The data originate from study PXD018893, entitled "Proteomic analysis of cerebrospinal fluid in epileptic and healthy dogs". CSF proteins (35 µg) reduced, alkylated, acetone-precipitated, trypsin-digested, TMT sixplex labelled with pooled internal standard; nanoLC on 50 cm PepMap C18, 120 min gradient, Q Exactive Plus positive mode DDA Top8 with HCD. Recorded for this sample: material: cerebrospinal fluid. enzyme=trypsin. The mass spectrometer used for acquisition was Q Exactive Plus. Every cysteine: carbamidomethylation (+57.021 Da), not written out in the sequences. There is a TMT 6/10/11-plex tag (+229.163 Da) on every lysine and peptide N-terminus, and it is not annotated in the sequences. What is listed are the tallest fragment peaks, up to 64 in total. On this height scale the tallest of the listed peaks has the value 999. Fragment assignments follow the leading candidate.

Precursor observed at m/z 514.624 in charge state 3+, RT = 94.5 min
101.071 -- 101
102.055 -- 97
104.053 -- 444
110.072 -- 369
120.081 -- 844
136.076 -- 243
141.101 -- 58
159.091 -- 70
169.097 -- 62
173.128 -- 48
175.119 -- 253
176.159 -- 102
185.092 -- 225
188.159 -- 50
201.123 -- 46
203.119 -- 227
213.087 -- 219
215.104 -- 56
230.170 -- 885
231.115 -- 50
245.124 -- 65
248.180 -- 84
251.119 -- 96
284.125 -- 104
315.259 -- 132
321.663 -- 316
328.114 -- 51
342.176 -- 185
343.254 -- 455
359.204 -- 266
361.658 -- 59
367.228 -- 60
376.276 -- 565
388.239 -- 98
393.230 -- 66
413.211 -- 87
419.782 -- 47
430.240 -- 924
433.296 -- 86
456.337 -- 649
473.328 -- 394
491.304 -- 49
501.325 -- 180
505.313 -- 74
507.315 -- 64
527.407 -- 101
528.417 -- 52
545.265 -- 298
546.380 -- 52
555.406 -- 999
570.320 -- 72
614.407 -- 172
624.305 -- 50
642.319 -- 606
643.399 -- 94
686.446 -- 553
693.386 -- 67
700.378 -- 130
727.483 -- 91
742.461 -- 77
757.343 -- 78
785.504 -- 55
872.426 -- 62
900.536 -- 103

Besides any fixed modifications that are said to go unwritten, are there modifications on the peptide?
No, none.

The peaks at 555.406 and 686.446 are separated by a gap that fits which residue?
A gap of 131.040 fits methionine (M), residue mass 131.040.

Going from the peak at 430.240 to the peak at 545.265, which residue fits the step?
Observed difference: 115.025. Matching residue: aspartate (D). Residue mass: 115.027.

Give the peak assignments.
175.119 y(1), 359.204 y(3), 430.240 y(4), 545.265 y(5), 642.319 y(6), 321.663 y(6)(2+), 757.343 y(7), 343.254 b(1), 456.337 b(2), 555.406 b(3), 686.446 b(4), 900.536 b(6), 245.124 y(2)-NH3, 342.176 y(3)-NH3, 413.211 y(4)-NH3, 624.305 y(6)-H2O, 315.259 a(1), 527.407 a(3), 141.101 int AP-CO, 169.097 int AP, 185.092 int PS, 203.119 int VM-CO, 213.087 int DP, 215.104 int VD, 231.115 int VM, 284.125 int PDA, 328.114 int DPD, 104.053 immonium M, 230.170 tag ion

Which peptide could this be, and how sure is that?
ILVMVDPDAPSR
Reliability: confident
Next best: none